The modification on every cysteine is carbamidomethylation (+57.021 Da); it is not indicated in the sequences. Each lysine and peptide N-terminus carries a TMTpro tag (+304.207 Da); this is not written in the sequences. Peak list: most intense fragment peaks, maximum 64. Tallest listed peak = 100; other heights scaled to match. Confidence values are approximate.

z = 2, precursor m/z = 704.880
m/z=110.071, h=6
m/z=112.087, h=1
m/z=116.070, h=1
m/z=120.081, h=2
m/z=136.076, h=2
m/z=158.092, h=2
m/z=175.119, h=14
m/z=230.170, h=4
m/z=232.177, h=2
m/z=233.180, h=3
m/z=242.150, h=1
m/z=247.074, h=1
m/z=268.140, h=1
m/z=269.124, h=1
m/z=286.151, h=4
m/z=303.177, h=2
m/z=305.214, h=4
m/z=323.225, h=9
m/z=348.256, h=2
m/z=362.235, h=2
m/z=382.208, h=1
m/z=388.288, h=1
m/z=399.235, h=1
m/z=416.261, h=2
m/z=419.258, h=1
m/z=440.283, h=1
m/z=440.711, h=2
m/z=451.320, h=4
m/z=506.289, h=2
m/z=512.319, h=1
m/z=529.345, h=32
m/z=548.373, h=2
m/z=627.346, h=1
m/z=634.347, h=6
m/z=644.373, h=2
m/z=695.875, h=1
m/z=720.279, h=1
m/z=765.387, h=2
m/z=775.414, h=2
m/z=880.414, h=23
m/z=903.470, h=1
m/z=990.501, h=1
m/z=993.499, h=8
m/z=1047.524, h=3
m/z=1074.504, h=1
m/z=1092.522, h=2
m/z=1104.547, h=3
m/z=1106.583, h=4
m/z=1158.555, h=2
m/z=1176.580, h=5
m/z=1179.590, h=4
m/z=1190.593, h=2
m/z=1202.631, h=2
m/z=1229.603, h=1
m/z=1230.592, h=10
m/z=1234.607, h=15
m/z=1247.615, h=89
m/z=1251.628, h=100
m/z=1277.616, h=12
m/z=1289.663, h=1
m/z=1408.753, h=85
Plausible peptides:
1. GGSQMDLLQR (almost certain)
Chemical formula: C52[13C]7H102N16[15N]2O19S | Calculated monoisotopic mass: 1407.7465 Da | Protein's organism: Rattus norvegicus | Residues the ladder does not order: none
Peak identities: y1 175.119, y2 303.177, y3 416.261, y4 529.345, y5 644.373, y6 775.414, y7 903.470, y8 990.501, y9 1047.524, b1 362.235, b2 419.258, b3 506.289, b4 634.347, b5 765.387, b6 880.414, b7 993.499, b8 1106.583, y1-NH3 158.092, y2-NH3 286.151, y3-NH3 399.235, y4-NH3 512.319, y5-NH3 627.346, precursor-H2O++ 695.875, precursor 1408.753, R-NH3 immonium 112.087, whole tag 305.214

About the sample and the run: The sample was obtained from Rattus norvegicus. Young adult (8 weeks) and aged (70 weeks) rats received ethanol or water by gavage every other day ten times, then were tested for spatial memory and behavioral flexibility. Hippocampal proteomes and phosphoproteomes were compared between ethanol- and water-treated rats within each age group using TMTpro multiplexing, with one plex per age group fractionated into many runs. Digest: trypsin. Acquisition instrument: Q Exactive HF.